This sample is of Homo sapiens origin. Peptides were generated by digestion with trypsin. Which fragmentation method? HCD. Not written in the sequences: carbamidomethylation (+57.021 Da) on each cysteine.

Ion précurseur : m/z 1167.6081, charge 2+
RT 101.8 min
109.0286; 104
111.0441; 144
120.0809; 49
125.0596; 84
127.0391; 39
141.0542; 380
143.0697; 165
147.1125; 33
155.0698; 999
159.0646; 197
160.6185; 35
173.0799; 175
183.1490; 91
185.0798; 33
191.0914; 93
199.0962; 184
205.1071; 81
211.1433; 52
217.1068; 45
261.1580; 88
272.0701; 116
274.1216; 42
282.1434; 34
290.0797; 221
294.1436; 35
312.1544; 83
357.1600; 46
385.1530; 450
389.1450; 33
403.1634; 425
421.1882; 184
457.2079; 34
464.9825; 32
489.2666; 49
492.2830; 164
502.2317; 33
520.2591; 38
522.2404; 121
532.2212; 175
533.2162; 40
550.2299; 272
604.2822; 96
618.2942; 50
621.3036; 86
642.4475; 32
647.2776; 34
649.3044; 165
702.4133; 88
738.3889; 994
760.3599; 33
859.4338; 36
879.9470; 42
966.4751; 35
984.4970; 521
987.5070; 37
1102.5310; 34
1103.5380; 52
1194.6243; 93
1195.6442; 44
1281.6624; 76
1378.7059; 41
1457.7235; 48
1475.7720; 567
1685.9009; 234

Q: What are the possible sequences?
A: ECLFVPLPPSPLPPSVDDNLK (near certain, 99%)

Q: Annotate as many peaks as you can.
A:
mz,ion
120.0809,immonium F
147.1125,y1
183.1490,int PL-CO
211.1433,int PL
261.1580,int LF
272.0701,b2-H2O
274.1216,int CL
282.1434,int PPS
290.0797,b2
385.1530,b3-H2O
403.1634,b3
421.1882,int CLF
489.2666,y4
492.2830,int PLPPS
520.2591,int CLFV
522.2404,a4
532.2212,b4-H2O
550.2299,b4
621.3036,a5
649.3044,b5
738.3889,y14²⁺
859.4338,b7
966.4751,y9-H2O
984.4970,y9
1194.6243,y11
1281.6624,y12
1378.7059,y13
1475.7720,y14
1685.9009,y16

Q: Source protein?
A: Nuclear pore complex-interacting protein family member B6 (NPIPB6, E9PJ23), residues 323 to 343 (not unique: other genes encoding it, 3).

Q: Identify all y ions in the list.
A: y1, y4, y9, y11, y12, y13, y14 and y16.

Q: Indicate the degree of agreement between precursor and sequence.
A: Calculated m/z: 1167.6061; error: +1.7 ppm.